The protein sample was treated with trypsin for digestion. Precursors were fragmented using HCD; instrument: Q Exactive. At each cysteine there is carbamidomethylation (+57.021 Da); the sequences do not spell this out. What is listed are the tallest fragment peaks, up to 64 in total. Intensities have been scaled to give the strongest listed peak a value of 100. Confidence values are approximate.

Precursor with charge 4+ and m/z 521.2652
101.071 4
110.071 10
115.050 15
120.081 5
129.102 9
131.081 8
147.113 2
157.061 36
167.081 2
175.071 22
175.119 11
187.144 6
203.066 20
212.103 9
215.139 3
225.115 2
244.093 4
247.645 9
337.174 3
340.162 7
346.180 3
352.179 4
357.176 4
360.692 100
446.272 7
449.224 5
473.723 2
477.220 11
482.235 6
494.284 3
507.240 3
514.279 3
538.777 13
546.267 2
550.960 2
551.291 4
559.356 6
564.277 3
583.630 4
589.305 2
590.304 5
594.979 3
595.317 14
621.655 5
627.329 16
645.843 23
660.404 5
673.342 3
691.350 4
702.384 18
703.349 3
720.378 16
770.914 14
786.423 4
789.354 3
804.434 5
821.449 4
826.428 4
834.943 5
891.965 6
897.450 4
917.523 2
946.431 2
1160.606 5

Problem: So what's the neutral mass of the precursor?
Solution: That works out to 2081.032 Da: (m/z − 1.00728) × 4.

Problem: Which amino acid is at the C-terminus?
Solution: Residue: arginine (R).

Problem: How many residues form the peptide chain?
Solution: The peptide has 17 residues.

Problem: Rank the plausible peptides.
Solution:
  SDPNQHLTIIQDPEYRR: 99%

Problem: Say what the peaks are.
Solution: 101.071 = imm Q, 110.071 = imm H, 175.071 = a2, 175.119 = y1, 187.144 = int(LT-CO), 203.066 = b2, 212.103 = int(PN), 215.139 = int(LT), 244.093 = int(QD), 247.645 = y3++, 340.162 = int(PNQ), 352.179 = y5-NH3++, 357.176 = int(IQD), 360.692 = y5++, 473.723 = y7-NH3++, 477.220 = int(PNQH), 482.235 = y7++, 494.284 = y3, 514.279 = y12+++, 538.777 = y8++, 546.267 = int(PEYR), 551.291 = b10-H2O++, 590.304 = int(PNQHL), 594.979 = y14+++, 595.317 = y9++, 627.329 = y15+++, 645.843 = y10++, 691.350 = int(PNQHLT), 702.384 = y11++, 703.349 = y5-NH3, 720.378 = y5, 770.914 = y12++, 826.428 = y13-NH3++, 834.943 = y13++, 891.965 = y14++, 946.431 = y7-NH3
Apparently also in the isolation window: IKGCTDNLTLTVAR (3+), giving 446.272 = y4, 559.356 = y5, 660.404 = y6, 789.354 = b7